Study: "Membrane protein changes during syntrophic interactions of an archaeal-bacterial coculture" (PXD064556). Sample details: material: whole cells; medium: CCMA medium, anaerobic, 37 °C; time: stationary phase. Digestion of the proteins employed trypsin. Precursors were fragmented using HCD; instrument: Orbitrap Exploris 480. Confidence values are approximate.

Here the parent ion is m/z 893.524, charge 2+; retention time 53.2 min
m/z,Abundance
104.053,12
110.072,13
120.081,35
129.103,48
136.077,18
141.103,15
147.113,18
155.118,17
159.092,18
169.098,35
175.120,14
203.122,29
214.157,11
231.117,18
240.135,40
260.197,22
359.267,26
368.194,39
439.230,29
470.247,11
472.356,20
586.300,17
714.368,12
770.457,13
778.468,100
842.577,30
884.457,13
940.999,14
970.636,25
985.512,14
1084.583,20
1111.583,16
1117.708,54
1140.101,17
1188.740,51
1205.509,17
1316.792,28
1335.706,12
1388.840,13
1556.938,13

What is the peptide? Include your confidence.
1) VMPAAQAFQSALVIVLK (99%)

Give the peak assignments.
m/z 104.053: immonium M
m/z 120.081: immonium F
m/z 129.103: y_1-H2O
m/z 141.103: int PA-CO
m/z 147.113: y_1
m/z 169.098: int PA
m/z 203.122: a_2
m/z 231.117: b_2
m/z 240.135: int PAA
m/z 260.197: y_2
m/z 359.267: y_3
m/z 368.194: int PAAQ
m/z 439.230: int PAAQA
m/z 470.247: b_5
m/z 472.356: y_4
m/z 586.300: int PAAQAF
m/z 778.468: y_15²⁺
m/z 842.577: y_8
m/z 970.636: y_9
m/z 1117.708: y_10
m/z 1188.740: y_11
m/z 1316.792: y_12

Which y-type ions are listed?
y1, y2, y3, y4, y8, y9, y10, y11, y12 and y15.

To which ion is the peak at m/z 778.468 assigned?
The ion y_15²⁺ accounts for m/z 778.468: the last 15 residues (PAAQAFQSALVIVLK), charge 2+.

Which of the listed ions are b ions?
b2 and b5.

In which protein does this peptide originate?
TPR domain protein (DVU_3112, Q726J5, Nitratidesulfovibrio vulgaris), residues 24 to 40.